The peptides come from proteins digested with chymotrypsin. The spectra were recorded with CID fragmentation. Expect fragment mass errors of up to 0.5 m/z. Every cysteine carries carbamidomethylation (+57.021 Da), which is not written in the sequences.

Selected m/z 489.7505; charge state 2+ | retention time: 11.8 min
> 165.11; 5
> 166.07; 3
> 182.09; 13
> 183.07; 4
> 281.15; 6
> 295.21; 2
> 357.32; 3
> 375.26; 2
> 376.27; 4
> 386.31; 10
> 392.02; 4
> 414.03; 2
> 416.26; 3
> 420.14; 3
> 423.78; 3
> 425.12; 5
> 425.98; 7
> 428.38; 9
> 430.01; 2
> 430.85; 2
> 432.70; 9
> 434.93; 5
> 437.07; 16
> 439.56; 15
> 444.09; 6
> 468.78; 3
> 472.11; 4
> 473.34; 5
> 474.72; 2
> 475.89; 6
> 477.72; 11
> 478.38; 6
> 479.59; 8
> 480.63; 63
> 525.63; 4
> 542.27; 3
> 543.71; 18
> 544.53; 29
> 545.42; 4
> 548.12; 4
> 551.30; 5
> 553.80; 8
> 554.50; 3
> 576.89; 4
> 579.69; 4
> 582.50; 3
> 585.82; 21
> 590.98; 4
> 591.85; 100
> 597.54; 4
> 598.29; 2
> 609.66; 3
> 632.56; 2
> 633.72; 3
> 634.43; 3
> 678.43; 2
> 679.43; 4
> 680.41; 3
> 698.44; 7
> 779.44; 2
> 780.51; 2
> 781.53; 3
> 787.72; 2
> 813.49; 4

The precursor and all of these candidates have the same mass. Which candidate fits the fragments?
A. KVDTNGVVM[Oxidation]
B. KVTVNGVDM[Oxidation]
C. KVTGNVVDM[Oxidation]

B, peptide KVTVNGVDM[Oxidation].

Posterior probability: 0.99
Identified fragments: 166.07 y1 | 281.15 y2 | 428.38 b4 | 437.07 y4 | 480.63 parent-H2O++ | 551.30 y5 | 698.44 b7 | 813.49 b8